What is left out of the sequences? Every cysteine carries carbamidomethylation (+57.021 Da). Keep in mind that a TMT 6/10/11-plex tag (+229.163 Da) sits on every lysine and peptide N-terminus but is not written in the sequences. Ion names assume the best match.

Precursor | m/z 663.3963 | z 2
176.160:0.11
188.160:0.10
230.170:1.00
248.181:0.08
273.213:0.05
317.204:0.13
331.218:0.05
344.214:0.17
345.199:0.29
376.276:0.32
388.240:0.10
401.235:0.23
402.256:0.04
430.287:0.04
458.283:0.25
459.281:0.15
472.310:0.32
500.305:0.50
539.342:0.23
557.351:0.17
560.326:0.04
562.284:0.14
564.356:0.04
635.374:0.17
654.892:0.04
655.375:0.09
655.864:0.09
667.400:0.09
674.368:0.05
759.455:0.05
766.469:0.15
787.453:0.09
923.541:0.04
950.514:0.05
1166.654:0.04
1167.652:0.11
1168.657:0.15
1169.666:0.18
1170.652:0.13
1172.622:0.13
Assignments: {"y1 +K": 376.276, "y2 +Y": 539.342, "y4 +NI": 766.469, "b1 +S": 317.204, "b2 +A": 388.240, "b3 +A": 459.281, "b4 +T": 560.326, "b5 +N": 674.368, "b6 +I": 787.453, "b7 +Y": 950.514, "a6": 759.455, "cleaved tag": 230.170}
Rank 1: SAATNIYK - 99%
PTMs: only the fixed ones | Mass error: +1.8 ppm | Neutral mass: 1324.778 Da | Termini: one end was not made by the enzyme

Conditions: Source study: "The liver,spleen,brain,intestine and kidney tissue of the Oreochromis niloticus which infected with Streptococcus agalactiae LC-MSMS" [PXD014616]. The sample analysed here came from Oreochromis niloticus niloticus. Recorded for this sample: fraction: 5. The digesting enzyme was trypsin. MS2 spectra: HCD, acquired on Q Exactive.